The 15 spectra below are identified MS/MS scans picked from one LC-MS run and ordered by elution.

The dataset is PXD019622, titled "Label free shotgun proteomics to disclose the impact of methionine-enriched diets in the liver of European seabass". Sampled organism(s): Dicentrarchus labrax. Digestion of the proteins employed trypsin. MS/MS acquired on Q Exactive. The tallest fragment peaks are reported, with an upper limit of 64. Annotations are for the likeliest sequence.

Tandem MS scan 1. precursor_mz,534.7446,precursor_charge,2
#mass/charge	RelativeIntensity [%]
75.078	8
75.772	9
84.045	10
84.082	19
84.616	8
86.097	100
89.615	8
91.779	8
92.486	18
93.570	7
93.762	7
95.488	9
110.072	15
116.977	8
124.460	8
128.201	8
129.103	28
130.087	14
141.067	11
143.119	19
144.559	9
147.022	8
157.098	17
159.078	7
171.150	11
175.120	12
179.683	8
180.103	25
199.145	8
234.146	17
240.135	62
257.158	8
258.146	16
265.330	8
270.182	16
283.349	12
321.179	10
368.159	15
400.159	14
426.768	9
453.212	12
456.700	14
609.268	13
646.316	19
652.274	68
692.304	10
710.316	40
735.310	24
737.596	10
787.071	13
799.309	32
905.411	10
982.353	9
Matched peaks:
86.097: immonium L/I
652.274: y6
799.309: y7
129.103: a2
735.310: y7-CH4SO
84.082: immonium K-NH3
157.098: b2
234.146: y2
270.182: b3
368.159: y7-CH4SO^2+
130.087: y1-NH3
400.159: y7^2+
456.700: y8^2+
321.179: y3
Peptide call: VGLM(ox)GC(cam)NSSK (99%)

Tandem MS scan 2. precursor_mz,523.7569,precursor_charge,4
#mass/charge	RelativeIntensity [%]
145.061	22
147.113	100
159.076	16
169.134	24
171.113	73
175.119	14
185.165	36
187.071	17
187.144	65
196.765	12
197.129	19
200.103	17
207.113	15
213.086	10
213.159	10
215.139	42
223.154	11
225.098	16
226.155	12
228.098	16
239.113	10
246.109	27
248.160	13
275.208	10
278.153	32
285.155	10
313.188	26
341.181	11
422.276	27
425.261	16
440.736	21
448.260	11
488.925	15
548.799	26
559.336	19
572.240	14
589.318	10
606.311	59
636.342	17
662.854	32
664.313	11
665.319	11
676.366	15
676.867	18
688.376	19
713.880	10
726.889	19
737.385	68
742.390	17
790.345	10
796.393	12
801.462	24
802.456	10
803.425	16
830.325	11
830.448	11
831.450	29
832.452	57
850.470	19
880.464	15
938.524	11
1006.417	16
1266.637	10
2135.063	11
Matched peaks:
147.113: y1
171.113: b2
737.385: y7
832.452: y8-H2O
278.153: y2
246.109: int. STG
850.470: y8
636.342: y6
228.098: int. STG-H2O
448.260: y4
285.155: int. AVN
Peptide call: VAVNTHC(cam)HADHITSTGLMK (90%)

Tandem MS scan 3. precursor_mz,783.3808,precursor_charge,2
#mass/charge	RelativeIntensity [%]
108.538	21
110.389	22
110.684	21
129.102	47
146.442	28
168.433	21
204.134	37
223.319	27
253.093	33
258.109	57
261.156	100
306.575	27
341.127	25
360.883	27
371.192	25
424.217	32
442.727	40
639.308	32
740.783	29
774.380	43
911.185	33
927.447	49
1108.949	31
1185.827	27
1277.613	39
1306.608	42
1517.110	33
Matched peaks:
261.156: y3
258.109: b3
927.447: b9
129.102: y1-H2O
774.380: prec-H2O^2+
204.134: y2
424.217: y4
639.308: y6
371.192: b4
Peptide call: AGELIDRGDNTYGGK (90%)

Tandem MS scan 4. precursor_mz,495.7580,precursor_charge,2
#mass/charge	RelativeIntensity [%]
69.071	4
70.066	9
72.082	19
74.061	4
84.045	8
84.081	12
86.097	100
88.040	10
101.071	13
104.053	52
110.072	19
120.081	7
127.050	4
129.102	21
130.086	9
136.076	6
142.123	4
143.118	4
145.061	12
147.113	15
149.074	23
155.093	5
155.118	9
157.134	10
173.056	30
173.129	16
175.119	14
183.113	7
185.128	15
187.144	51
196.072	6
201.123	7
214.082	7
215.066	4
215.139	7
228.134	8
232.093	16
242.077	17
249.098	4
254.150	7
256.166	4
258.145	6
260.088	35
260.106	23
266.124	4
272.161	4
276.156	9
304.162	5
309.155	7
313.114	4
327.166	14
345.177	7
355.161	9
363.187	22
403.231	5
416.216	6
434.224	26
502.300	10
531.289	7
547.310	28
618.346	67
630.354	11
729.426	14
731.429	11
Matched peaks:
86.097: immonium L/I
618.346: y6
260.088: b3
173.056: b2
547.310: y5
434.224: y4
363.187: y3
129.102: y1-H2O
242.077: b3-H2O
173.129: int. SI-CO
232.093: a3
147.113: y1
185.128: int. IA
145.061: a2
84.081: immonium K-NH3
731.429: y7
88.040: a1
157.134: int. IA-CO
130.086: y1-NH3
276.156: y2
355.161: b4-H2O
84.045: immonium E-H2O
345.177: y3-H2O
183.113: int. SI-H2O
201.123: int. SI
254.150: int. SIA-H2O
258.145: y2-H2O
416.216: y4-H2O
256.166: int. AIA
272.161: int. SIA
Peptide call: DGSIAIASEK (99%)
Further peaks fit a co-eluting peptide: MQVQVVER/2 at m/z 494.77, with y1 175.119, b2 260.106, y2 304.162, y3 403.231, y4 502.300, y5 630.354, y6 729.426

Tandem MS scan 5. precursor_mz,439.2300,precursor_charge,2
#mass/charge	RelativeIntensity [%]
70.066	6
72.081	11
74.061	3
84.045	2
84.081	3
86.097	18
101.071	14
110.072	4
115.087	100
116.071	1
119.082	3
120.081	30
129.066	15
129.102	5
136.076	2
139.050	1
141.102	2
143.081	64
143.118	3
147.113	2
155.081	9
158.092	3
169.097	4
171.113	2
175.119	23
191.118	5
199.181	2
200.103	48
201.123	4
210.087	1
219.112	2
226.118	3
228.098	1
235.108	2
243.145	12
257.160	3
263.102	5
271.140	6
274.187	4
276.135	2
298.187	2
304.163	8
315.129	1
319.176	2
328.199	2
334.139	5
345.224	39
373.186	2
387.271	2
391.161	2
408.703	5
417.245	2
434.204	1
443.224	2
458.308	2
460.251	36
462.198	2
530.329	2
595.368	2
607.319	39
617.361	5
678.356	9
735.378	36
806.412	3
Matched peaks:
115.087: a2
143.081: b2
200.103: b3
345.224: y3
607.319: y5
735.378: y7
460.251: y4
120.081: immonium F
175.119: y1
129.066: int. AG
101.071: int. AG-CO
243.145: a4
72.081: immonium V
678.356: y6
304.163: y5^2+
271.140: b4
263.102: int. FD
334.139: int. AFD
191.118: int. AF-CO
274.187: y2
143.118: int. AV-CO
806.412: y8
257.160: y2-NH3
158.092: y1-NH3
276.135: int. GAF
443.224: y4-NH3
328.199: y3-NH3
235.108: int. FD-CO
171.113: int. AV
391.161: int. GAFD
219.112: int. AF
Peptide call: AAGAFDAVR (99%)

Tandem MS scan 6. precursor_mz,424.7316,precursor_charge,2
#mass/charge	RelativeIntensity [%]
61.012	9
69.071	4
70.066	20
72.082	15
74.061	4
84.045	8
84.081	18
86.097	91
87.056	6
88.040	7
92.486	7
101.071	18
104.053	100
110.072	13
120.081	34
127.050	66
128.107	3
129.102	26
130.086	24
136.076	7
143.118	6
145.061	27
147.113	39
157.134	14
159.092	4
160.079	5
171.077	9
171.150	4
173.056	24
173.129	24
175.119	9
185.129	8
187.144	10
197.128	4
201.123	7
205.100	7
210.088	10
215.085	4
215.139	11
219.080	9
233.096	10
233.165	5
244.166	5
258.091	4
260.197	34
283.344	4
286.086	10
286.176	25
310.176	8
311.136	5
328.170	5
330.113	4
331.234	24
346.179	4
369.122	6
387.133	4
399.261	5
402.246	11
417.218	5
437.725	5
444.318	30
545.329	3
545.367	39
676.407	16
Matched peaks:
104.053: immonium M
86.097: immonium L/I
147.113: y1
545.367: y5
260.197: y2
444.318: y4
145.061: a2
129.102: y1-H2O
286.176: int. TLA
173.056: b2
130.086: y1-NH3
331.234: y3
84.081: immonium K-NH3
676.407: y6
157.134: int. LA-CO
215.139: int. TL
286.086: b3-H2O
187.144: int. TL-CO
233.096: int. MT
185.129: int. LA
205.100: int. MT-CO
88.040: immonium D
399.261: int. TLAL
328.170: int. MTL-H2O
417.218: int. MTLA
74.061: immonium T
346.179: int. MTL
387.133: b4-H2O
215.085: int. MT-H2O
197.128: int. TL-H2O
Peptide call: GDMTLALK (99%)

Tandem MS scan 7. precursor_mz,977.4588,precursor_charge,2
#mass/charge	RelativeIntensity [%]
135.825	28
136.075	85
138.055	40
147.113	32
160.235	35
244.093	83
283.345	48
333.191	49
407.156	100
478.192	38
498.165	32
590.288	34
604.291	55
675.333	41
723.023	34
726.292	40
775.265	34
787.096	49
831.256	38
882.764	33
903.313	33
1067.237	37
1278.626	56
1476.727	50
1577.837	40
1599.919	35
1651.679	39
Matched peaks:
407.156: b3
136.075: immonium Y
244.093: b2
1476.727: y12
333.191: y2
478.192: b4
590.288: y4
147.113: y1
Peptide call: NEYAAQLQNFNAEQWK (90%)

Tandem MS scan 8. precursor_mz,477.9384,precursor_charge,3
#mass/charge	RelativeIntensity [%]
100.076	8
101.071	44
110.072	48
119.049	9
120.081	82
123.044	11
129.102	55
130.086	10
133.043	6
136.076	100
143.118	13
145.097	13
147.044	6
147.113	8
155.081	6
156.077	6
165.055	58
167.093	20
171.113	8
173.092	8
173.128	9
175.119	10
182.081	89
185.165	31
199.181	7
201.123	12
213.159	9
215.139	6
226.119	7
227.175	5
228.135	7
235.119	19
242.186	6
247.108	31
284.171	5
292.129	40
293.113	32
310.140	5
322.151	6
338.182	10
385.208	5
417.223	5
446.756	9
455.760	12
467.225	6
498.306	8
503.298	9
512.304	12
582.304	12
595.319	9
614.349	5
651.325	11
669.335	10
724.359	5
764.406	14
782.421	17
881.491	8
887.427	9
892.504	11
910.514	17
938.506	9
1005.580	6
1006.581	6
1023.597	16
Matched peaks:
136.076: immonium Y
182.081: y1
120.081: immonium F
110.072: immonium H
101.071: immonium Q
292.129: y2-H2O
293.113: y2-NH3
185.165: int. LV-CO
235.119: int. PH
910.514: b8
1023.597: b9
201.123: int. SL
455.760: b8^2+
582.304: int. PHSLF
512.304: b9^2+
892.504: b8-H2O
669.335: int. PHSLFS
338.182: int. HSL
213.159: int. LV
173.128: int. SL-CO
503.298: b9-H2O^2+
938.506: y8-H2O
446.756: b8-H2O^2+
228.135: int. VQ
242.186: b2
322.151: int. PHS
1006.581: b9-NH3
1005.580: b9-H2O
310.140: y2
Peptide call: LKPHSLFSLVQY (90%)

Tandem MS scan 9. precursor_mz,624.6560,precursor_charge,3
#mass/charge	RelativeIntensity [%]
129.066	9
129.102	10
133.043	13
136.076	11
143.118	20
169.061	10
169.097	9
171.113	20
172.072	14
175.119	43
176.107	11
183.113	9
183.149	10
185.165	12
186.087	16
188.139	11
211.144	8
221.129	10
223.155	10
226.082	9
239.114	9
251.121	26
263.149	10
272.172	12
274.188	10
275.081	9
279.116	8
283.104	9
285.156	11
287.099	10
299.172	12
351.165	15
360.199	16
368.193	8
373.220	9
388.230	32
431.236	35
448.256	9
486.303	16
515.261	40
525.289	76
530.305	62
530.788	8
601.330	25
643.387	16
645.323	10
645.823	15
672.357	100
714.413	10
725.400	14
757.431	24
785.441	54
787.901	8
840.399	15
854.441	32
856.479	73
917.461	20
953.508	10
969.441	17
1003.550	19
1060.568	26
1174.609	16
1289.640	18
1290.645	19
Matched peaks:
672.357: y5
525.289: y4
856.479: y7
785.441: y6
175.119: y1
388.230: y3
1060.568: y9
171.113: b2
143.118: a2
1003.550: y8
1290.645: y11 isotope
1289.640: y11
186.087: int. GQ
1174.609: y10
645.823: y11^2+ isotope
172.072: int. NG
299.172: b3
285.156: int. NGL
287.099: int. DNG
645.323: y11^2+
274.188: y2
263.149: y4^2+
530.788: y9^2+
Peptide call: LGQNGLDNGFALFHNVR (99%)

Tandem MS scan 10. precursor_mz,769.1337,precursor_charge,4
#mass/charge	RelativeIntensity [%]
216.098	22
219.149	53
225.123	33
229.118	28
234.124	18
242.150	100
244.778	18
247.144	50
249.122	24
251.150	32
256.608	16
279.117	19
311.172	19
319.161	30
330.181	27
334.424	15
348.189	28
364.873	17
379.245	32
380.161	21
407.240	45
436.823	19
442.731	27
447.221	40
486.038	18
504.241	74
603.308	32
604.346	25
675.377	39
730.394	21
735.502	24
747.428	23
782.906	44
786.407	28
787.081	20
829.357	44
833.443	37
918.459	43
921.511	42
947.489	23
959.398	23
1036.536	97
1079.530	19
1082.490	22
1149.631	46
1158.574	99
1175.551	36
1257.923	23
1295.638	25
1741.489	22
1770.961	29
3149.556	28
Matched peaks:
242.150: int. AAV
1158.574: y14
504.241: y6
219.149: a2
247.144: b2
407.240: int. GVIH
782.906: y18^2+
918.459: b8
447.221: y5
603.308: y7
319.161: y3
786.407: b7-NH3
348.189: b3
330.181: b3-H2O
1295.638: y15
216.098: int. GGT
Peptide call: VFTLDNLDYEAEVGVIHPGGTTAAVGGADGK (90%)

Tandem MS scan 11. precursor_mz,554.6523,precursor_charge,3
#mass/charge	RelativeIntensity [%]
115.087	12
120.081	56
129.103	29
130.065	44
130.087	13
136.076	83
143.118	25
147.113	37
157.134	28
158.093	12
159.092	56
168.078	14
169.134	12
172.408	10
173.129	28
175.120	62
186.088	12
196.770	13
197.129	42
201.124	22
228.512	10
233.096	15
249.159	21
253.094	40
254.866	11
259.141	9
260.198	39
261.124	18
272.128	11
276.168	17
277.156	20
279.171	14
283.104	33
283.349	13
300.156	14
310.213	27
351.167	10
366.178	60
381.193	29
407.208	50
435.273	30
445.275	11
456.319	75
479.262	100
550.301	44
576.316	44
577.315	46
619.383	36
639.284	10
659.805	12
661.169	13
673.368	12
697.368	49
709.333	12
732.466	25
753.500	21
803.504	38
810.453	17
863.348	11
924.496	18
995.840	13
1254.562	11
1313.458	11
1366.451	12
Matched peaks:
479.262: b4
136.076: immonium Y
456.319: y4
366.178: b3
159.092: immonium W
576.316: b5
253.094: b2
260.198: y2
803.504: y7
147.113: y1
619.383: y5
129.103: y1-H2O
381.193: int. PPW
310.213: int. PVI
732.466: y6
130.087: y1-NH3
673.368: b6
Peptide call: DHILPPWAIYPVIK (99%)
Further peaks fit a co-eluting peptide: QGNLFDFLR/2 at m/z 555.29, with y1 175.120, b2 186.088, y3 435.273, y4 550.301, y5 697.368, y6 810.453, y7 924.496

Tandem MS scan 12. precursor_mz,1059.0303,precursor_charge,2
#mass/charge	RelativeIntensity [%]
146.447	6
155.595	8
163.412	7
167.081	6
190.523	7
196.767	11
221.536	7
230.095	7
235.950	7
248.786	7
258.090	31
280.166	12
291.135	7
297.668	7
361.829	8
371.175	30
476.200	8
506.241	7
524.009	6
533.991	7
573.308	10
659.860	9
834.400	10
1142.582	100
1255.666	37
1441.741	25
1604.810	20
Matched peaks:
1142.582: y10
1255.666: y11
258.090: int. PC(cam)
371.175: int. PC(cam)I
1441.741: y12
1604.810: y13
573.308: y5
230.095: int. PC(cam)-CO
Peptide call: AAPC(cam)IYWLPLTEEQAAQR (90%)

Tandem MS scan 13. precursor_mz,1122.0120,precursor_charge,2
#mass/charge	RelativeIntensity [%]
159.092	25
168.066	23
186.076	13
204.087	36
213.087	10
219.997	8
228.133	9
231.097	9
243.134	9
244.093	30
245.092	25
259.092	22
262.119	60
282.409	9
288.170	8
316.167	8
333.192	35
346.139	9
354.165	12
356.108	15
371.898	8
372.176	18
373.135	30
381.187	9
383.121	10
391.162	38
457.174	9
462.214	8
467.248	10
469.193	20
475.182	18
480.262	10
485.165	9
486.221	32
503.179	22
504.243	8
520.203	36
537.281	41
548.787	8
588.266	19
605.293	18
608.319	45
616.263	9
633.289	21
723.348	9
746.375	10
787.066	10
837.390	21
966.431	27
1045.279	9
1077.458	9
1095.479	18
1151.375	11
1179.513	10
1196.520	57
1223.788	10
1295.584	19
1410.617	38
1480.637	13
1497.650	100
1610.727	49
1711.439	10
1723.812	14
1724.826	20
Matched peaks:
1497.650: y13
262.119: b2
1196.520: y10
1610.727: y14
608.319: y5
537.281: y4
1410.617: y12
391.162: b3
520.203: b4
333.192: y2
486.221: int. NEEL
244.093: int. NE
373.135: int. NEE
966.431: y8
159.092: immonium W
245.092: b2-NH3
503.179: b4-NH3
259.092: int. EE
837.390: y7
633.289: b5
1724.826: y15 isotope
1295.584: y11
1095.479: y9
605.293: a5
372.176: int. EEL
1723.812: y15
354.165: int. EEL-H2O
480.262: y3
746.375: b6
213.087: int. TE-H2O
616.263: b5-NH3
1077.458: y9-H2O
243.134: int. EL
723.348: y6
231.097: int. TE
462.214: int. AGFW
316.167: y2-NH3
Peptide call: FNEELLSDVTEENDAGFWK (99%)

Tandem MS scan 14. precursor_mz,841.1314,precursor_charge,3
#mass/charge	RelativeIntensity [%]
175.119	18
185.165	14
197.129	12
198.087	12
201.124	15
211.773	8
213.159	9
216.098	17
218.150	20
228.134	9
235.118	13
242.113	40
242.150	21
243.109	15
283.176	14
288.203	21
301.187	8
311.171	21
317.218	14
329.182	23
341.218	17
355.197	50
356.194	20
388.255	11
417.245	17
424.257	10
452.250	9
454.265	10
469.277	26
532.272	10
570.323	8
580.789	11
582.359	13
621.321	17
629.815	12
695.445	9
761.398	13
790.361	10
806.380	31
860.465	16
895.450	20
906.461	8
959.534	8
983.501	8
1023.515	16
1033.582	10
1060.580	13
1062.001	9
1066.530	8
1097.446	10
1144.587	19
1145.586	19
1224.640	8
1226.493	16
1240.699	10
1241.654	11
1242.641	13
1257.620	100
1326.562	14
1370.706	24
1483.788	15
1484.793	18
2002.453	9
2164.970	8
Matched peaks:
1257.620: y10
469.277: int. QILN
1370.706: y11
329.182: b4
288.203: y2
311.171: b4-H2O
895.450: y7
356.194: int. LNQ
175.119: y1
1484.793: y12 isotope
417.245: y3
341.218: int. ILN
216.098: b3
1023.515: y8
1483.788: y12
198.087: b3-H2O
580.789: y9^2+
532.272: y4
301.187: a4
570.323: b6
Peptide call: AGSLQILNQLLLPHQTVYDEIR (99%)

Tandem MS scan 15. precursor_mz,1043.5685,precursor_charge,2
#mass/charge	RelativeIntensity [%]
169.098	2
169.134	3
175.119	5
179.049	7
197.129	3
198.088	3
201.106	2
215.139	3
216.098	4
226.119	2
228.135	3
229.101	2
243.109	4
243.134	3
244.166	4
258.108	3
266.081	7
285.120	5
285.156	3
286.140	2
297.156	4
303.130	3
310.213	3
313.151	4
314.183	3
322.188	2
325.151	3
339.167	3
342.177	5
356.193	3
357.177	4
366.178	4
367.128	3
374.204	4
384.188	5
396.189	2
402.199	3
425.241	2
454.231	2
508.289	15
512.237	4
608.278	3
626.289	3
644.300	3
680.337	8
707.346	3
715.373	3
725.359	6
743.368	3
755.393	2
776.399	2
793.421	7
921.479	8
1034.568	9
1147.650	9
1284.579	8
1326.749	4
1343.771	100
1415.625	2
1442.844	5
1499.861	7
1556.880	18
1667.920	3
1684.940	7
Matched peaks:
1343.771: y12
1556.880: y15
508.289: y4
1147.650: y10
1034.568: y9
921.479: y8
680.337: y6
1684.940: y16
1499.861: y14
793.421: y7
725.359: b9-H2O
384.188: b5-H2O
285.120: b4-H2O
1442.844: y13
175.119: y1
342.177: int. VQGG
243.109: int. QGG
216.098: b3
374.204: a5
1326.749: y12-NH3
644.300: b8
626.289: b8-H2O
197.129: int. VP
743.368: b9
715.373: a9
402.199: b5
303.130: b4
228.135: int. VQ
169.134: int. VP-CO
310.213: int. PVL
1667.920: y16-NH3
198.088: b3-H2O
285.156: int. VQG
322.188: y2
286.140: int. LGD
776.399: y7-NH3
Peptide call: ASGSVQGGVPVLLQLGDSVFR (99%)